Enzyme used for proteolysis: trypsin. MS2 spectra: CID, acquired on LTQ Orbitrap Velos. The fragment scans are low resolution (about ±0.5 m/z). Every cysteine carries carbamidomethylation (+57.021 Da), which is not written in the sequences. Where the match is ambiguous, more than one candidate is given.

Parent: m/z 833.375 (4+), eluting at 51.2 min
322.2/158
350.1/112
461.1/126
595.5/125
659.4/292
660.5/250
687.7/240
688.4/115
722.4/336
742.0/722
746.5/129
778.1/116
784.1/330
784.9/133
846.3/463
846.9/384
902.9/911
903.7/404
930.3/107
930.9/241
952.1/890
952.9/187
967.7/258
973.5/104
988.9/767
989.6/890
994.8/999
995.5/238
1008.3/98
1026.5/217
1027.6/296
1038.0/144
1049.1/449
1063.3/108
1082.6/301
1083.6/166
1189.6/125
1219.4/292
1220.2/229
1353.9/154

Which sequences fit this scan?
WYQM[Oxidation]GIVSWGEGCDRDGKYGFYTHVFR
ID confidence: confident, 99%

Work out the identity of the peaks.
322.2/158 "y2"
350.1/112 "b2"
461.1/126 "b3-NH3"
595.5/125 "y9 2+"
659.4/292 "y5"
660.5/250 "?"
687.7/240 "?"
688.4/115 "?"
722.4/336 "y18 3+"
742.0/722 "?"
746.5/129 "?"
778.1/116 "?"
784.1/330 "y19 3+"
784.9/133 "?"
846.3/463 "y21 3+"
846.9/384 "?"
902.9/911 "y23 3+"
903.7/404 "?"
930.3/107 "?"
930.9/241 "?"
952.1/890 "y24 3+ or y15-H2O 2+"
952.9/187 "?"
967.7/258 "?"
973.5/104 "?"
988.9/767 "?"
989.6/890 "y16 2+"
994.8/999 "y25 3+"
995.5/238 "?"
1008.3/98 "?"
1026.5/217 "y8"
1027.6/296 "?"
1038.0/144 "?"
1049.1/449 "y26 3+"
1063.3/108 "?"
1082.6/301 "y18 2+"
1083.6/166 "?"
1189.6/125 "y9"
1219.4/292 "y20 2+"
1220.2/229 "?"
1353.9/154 "y23 2+"

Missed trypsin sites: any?
Count: 2. Location: after R15 and K18.